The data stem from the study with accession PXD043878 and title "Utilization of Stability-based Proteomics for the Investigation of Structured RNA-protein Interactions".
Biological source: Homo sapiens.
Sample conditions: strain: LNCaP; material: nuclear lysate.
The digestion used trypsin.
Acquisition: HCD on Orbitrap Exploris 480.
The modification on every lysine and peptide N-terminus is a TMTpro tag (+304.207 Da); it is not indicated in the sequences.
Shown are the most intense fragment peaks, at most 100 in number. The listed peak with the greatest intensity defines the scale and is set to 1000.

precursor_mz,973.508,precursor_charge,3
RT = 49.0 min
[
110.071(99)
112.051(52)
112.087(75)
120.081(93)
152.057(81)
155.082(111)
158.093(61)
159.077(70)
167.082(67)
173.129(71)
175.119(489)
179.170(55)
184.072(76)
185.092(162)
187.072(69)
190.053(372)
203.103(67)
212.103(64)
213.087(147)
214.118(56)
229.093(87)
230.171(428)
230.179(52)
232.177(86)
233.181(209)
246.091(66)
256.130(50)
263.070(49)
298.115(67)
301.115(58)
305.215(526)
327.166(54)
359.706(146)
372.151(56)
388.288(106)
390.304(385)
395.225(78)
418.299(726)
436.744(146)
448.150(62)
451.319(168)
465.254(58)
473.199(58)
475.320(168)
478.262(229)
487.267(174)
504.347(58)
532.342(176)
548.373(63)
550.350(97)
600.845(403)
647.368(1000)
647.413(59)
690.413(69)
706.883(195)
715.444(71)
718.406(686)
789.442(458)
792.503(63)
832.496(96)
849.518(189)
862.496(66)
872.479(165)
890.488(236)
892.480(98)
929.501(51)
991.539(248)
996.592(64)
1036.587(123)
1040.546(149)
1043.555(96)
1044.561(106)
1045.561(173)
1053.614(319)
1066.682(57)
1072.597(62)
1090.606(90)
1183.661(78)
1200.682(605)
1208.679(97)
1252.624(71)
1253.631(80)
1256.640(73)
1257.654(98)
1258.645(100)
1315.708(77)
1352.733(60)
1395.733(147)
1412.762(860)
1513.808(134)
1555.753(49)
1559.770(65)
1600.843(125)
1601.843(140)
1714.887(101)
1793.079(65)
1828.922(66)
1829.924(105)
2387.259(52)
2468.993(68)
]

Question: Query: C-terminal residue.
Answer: Arginine, i.e. R.

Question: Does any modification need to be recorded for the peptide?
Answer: No reportable modification.

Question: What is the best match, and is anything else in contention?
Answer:
  IGGDAATTVNNSTPDFGFGGQKR - firm, 99%

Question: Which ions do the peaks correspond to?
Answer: 647.368 [b4] | 1412.762 [y10] | 418.299 [b1] | 718.406 [b5] | 1200.682 [y8] | 305.215 [tag ion] | 175.119 [y1] | 789.442 [b6] | 600.845 [y8++] | 390.304 [a1] | 1053.614 [y7] | 991.539 [b8] | 890.488 [b7] | 706.883 [y10++] | 849.518 [y5] | 532.342 [b3] | 475.320 [b2] | 872.479 [b7-H2O] | 185.092 [internal PD-CO] | 213.087 [internal PD] | 1395.733 [y10-NH3] | 1601.843 [y12 isotope] | 1513.808 [y11] | 1600.843 [y12] | 1036.587 [y7-NH3] | 1829.924 [y14 isotope] | 1714.887 [y13] | 832.496 [y5-NH3] | 120.081 [imm F] | 1090.606 [b9] | 229.093 [internal NN] | 1183.661 [y8-NH3] | 1315.708 [y9] | 112.087 [imm R-NH3] | 159.077 [internal DA-CO] | 690.413 [a5] | 187.072 [internal DA] | 203.103 [internal TT] | 1828.922 [y14] | 862.496 [a7] | 996.592 [y6] | 792.503 [y4] | 1072.597 [b9-H2O] | 158.093 [y1-NH3] | 504.347 [a3] | 301.115 [internal GGDA] | 214.118 [internal VN]